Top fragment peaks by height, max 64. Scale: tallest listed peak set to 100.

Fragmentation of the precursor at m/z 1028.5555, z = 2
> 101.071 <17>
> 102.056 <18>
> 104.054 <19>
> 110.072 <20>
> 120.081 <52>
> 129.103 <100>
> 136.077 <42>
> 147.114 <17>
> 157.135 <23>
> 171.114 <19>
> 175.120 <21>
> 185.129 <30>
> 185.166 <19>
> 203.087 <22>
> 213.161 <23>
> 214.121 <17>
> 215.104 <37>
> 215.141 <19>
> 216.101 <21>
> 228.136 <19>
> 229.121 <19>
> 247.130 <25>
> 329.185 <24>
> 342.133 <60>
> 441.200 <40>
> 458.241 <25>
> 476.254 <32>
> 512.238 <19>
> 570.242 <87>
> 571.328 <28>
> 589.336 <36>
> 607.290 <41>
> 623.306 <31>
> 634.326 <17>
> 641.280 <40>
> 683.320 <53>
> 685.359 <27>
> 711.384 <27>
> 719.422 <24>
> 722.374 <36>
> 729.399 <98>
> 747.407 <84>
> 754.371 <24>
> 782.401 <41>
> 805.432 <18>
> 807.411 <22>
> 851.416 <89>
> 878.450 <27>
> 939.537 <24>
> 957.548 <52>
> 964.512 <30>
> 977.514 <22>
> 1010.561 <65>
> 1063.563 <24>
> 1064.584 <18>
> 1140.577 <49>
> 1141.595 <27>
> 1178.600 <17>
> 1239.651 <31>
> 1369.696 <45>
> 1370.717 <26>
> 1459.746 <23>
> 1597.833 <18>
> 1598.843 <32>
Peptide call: TGGLFLGTPIAPDEVELVDL (prob. 90%)
Theoretical neutral mass: 2055.0776 Da
Mass error: +9.2 ppm
Explained intensity: 43%
Backbone bonds with an ion: 9 of 19
Taxon: Nitratidesulfovibrio vulgaris
Precursor neutral mass: 2055.096 Da
What each peak is: y2 at 247.13; b3 at 216.10; b4 at 329.19; b5 at 476.25; b6 at 589.34; b8 at 747.41; b10 at 957.55; b14 at 1369.70; b16 at 1597.83; y2-H2O at 229.12; b5-H2O at 458.24; b6-H2O at 571.33; b8-H2O at 729.40; b10-H2O at 939.54; b11-H2O at 1010.56; int GGL at 228.14; int PDE at 342.13; int PDEV at 441.20; int PDEVE at 570.24; int PIAPDE at 623.31; Imm-E at 102.06; Imm-F at 120.08; b16+i at 1598.84

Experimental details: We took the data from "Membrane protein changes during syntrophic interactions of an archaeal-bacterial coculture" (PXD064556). The study covers Nitratidesulfovibrio vulgaris str. Hildenborough and Methanococcus maripaludis S2. Experimental condition: material: whole cells; medium: CCMA medium, anaerobic, 37 °C; time: stationary phase. Proteins were cut into peptides with trypsin. Fragmentation was carried out by HCD, with Orbitrap Exploris 480 as the instrument.